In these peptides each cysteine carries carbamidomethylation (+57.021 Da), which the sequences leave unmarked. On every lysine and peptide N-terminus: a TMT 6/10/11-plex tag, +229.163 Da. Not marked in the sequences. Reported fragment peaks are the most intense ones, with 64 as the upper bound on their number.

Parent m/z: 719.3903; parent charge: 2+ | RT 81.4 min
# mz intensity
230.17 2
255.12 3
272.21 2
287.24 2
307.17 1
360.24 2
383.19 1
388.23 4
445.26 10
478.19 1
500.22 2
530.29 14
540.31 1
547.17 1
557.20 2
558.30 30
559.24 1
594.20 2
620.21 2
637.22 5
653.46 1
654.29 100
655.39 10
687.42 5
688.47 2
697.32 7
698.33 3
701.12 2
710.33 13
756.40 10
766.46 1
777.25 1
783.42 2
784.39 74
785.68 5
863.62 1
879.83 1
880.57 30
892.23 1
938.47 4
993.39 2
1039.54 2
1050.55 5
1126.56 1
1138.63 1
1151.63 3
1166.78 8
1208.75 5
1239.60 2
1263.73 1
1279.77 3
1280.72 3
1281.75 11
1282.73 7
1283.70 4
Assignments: 255.12 is y2-NH3 | 272.21 is y2 | 388.23 is b2 | 445.26 is b3 | 500.22 is y4 | 530.29 is a4 | 558.30 is b4 | 559.24 is b4 iso1 | 637.22 is y6-NH3 | 654.29 is y6 | 655.39 is b5 | 710.33 is parent-H2O++ | 756.40 is a6 | 784.39 is b6 | 880.57 is y8 | 938.47 is b8 | 993.39 is y9 | 1050.55 is y10 | 1151.63 is y11 | 1166.78 is b10
Plausible peptides:
#1 GTGLPEPGPMPR	99%
Elemental formula: C60[13C]4H105N16[15N]O18S | Mass error: +0.8 ppm | Explained intensity: 79% | Bond coverage: 8 of 11 | Measured neutral mass: 1436.766 Da | Stretches of unproven order: P7-G8, P9-M10, P11-R12

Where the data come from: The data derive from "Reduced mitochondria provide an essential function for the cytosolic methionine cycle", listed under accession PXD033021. The sample analysed here came from Paratrimastix pyriformis. The sample: material: cells; tmt channels: differential centrifugation subcellular fractions (LOPIT). Digestion enzyme: trypsin. Instrument: Orbitrap Fusion (fragmentation by CID). Fragment tolerance: 0.5 m/z.